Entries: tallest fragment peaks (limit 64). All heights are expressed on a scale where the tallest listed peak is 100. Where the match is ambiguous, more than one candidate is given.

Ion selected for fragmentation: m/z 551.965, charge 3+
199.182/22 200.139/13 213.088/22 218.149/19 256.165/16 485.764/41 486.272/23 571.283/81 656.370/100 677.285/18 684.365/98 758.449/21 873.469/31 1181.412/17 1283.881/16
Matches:
1. ERDLGIPDGEAALVAK (prob. 0.90)
PTMs: none
Intensity explained: 82%
Cleavages seen: 5 of 15
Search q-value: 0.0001
Protein match: KN motif and ankyrin repeat domain-containing protein 2 (Kank2, Q8BX02)
Species: Mus musculus
Precursor neutral mass: 1652.873 Da
Stretches of unproven order: E1-G5, G9-V14, A15-K16
Fragment assignments:
200.139  y2-H2O
213.088  PD internal
218.149  y2
256.165  AAL internal
485.764  y10^2
571.283  b5
656.370  a6
684.365  b6
758.449  y8
873.469  y9

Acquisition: Organism of origin: Mus musculus. Proteolysis: trypsin. Spectra were recorded on Orbitrap Exploris 480 using HCD fragmentation.